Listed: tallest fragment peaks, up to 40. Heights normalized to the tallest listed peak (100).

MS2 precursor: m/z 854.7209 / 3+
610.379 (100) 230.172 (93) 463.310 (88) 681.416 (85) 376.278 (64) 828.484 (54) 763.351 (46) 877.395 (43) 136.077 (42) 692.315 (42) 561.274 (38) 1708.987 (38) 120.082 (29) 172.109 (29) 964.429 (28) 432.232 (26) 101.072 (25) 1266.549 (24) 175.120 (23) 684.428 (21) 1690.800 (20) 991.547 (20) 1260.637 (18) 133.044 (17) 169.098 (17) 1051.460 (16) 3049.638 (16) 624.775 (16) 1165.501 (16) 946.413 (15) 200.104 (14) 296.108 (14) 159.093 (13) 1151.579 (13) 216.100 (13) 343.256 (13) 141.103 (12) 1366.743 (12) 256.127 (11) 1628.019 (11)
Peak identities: 376.278 [y1]; 463.310 [y2]; 610.379 [y3]; 681.416 [y4]; 828.484 [y5]; 991.547 [y6]; 1151.579 [y7]; 432.232 [b2]; 561.274 [b3]; 216.100 [int NT]; 120.082 [immonium F]; 133.044 [immonium C(cam)]; 136.077 [immonium Y]; 230.172 [cleaved tag]
Possible sequences:
1. (tmt)-DSEM(ox)ANSSNTEC(cam)YFAFSK(tmt) - near certain, 99%
Formula: C103[13C]8H166N24[15N]2O39S2
Error: -1.8 ppm
Share of listed intensity explained: 55%
Backbone bonds with an ion: 9 of 17
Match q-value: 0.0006
Protein: Hypothetical lipoprotein (H16_B2304, Q0JYT8)
Measured neutral mass: 2561.141 Da
Residues whose order the peaks leave open: D1-S2, M4-E11

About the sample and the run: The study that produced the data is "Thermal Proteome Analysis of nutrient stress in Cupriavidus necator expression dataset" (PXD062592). The sample is from Cupriavidus necator H16. Recorded for this sample: strain: H16; material: cells. Digest: trypsin. Instrument | Q Exactive. Fragment m/z values are singly charged equivalents where a charge could be assigned, and as recorded otherwise.